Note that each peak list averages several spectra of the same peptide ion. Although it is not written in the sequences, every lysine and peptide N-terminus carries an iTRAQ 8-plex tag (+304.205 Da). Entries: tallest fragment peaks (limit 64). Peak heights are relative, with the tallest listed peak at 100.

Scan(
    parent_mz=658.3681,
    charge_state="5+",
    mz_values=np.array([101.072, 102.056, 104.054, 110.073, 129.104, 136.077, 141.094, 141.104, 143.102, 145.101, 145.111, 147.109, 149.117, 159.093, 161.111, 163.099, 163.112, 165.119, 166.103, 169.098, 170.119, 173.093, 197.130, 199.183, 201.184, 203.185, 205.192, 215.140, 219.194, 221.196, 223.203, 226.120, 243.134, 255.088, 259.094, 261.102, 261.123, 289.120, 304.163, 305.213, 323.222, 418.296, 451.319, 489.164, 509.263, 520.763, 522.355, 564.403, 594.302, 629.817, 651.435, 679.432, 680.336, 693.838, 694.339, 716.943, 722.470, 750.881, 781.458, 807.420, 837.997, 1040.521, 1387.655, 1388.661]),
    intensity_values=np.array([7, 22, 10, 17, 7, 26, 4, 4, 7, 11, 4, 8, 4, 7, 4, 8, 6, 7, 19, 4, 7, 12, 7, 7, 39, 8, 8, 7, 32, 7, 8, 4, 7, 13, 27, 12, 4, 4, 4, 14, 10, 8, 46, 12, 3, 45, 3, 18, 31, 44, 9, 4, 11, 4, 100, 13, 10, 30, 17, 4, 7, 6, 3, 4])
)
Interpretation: RGFEMDFAELLLEDYKASLK 0.99
Mods: only the fixed ones
Molecular formula: C129[13C]21H239N34[15N]3O42S
Backbone bonds with an ion: 12 of 19
Residues the ladder does not order: R1-D6, D14-K16
Identified fragments: 451.319 y1, 564.403 y2, 651.435 y3, 722.470 y4, 716.943 y7(2+), 781.458 y8(2+), 837.997 y9(2+), 1040.521 b6, 520.763 b6(2+), 594.302 b7(2+), 629.817 b8(2+), 1387.655 b9, 694.339 b9(2+), 750.881 b10(2+), 807.420 b11(2+), 215.140 internal EL-CO, 243.134 internal EL, 102.056 imm E, 104.054 imm M, 136.077 imm Y, 305.213 whole tag, 1388.661 b9 13C

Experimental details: The origin of the sample is Escherichia coli. Precursors were fragmented using HCD.